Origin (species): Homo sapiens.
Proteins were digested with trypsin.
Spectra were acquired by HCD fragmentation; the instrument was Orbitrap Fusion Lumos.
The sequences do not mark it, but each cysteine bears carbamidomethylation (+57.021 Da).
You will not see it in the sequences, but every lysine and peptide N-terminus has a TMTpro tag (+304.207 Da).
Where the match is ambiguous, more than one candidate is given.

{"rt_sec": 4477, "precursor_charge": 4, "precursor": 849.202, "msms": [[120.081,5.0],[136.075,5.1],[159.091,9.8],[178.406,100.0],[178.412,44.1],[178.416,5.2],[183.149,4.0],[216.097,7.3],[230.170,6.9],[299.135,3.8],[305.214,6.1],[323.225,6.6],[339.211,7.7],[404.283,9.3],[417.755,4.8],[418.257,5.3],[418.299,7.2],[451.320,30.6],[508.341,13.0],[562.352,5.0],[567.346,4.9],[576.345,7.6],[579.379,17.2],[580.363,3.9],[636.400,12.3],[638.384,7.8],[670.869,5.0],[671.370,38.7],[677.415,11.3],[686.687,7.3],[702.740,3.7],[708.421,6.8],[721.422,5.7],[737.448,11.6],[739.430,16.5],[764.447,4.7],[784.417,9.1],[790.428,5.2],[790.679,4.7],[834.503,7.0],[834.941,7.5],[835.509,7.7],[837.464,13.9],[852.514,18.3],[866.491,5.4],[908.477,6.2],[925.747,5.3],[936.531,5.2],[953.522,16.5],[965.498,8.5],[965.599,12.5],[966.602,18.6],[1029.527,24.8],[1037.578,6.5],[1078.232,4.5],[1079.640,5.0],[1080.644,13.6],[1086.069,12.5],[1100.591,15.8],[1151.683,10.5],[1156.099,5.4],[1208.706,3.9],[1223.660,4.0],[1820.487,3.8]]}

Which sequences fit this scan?
LCDDTKPETFNQLWTVEEQK (confident, 99%)

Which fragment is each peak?
671.370: b_6(2+)
451.320: y_1
1029.527: b_12(2+)
579.379: y_2
837.464: y_4
1086.069: b_13(2+)
159.091: immonium W
784.417: b_8(2+)
965.498: b_11(2+)
834.941: b_9(2+)
418.299: b_1
708.421: y_3
1037.578: y_6
908.477: b_10(2+)
305.214: whole tag
936.531: y_5
120.081: immonium F
562.352: y_2-NH3
1223.660: y_7